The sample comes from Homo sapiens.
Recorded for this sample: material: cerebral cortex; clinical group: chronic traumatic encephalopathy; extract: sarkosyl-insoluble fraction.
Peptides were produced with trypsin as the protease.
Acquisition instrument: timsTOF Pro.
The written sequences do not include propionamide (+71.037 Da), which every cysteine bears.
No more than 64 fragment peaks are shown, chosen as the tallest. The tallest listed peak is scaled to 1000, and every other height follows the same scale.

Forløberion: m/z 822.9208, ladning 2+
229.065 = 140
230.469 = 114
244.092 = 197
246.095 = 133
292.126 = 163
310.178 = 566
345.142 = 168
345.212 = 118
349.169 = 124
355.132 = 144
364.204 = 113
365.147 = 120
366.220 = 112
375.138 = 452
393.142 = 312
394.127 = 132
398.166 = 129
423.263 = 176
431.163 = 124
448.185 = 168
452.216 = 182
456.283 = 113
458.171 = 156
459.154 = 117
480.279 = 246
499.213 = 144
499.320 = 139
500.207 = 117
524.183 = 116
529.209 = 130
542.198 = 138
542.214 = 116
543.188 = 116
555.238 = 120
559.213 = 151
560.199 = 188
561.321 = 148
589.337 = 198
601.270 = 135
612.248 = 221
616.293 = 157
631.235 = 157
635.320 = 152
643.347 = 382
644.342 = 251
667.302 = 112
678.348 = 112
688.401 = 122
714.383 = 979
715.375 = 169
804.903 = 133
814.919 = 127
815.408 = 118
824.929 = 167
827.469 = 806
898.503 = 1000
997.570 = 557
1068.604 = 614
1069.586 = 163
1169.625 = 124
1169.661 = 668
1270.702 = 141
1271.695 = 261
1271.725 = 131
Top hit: MNETTAVALAYGIYK - 99%
Calculated mass: 1643.8229 Da
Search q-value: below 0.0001
Neutral mass: 1643.827 Da
Peptide ends: one end was not made by the enzyme
Residues whose order the peaks leave open: M1-N2, Y14-K15
Ion assignments:
* 229.065 = b2-NH3+
* 244.092 = internal NE
* 246.095 = b2+
* 310.178 = y2+
* 345.142 = internal NET
* 375.138 = b3+
* 423.263 = y3+
* 458.171 = b4-H2O+
* 459.154 = b4-NH3+
* 480.279 = y4+
* 559.213 = b5-H2O+
* 560.199 = b5-NH3+
* 631.235 = b6-NH3+
* 643.347 = y5+
* 714.383 = y6+
* 827.469 = y7+
* 898.503 = y8+
* 997.570 = y9+
* 1068.604 = y10+
* 1169.661 = y11+
* 1270.702 = y12+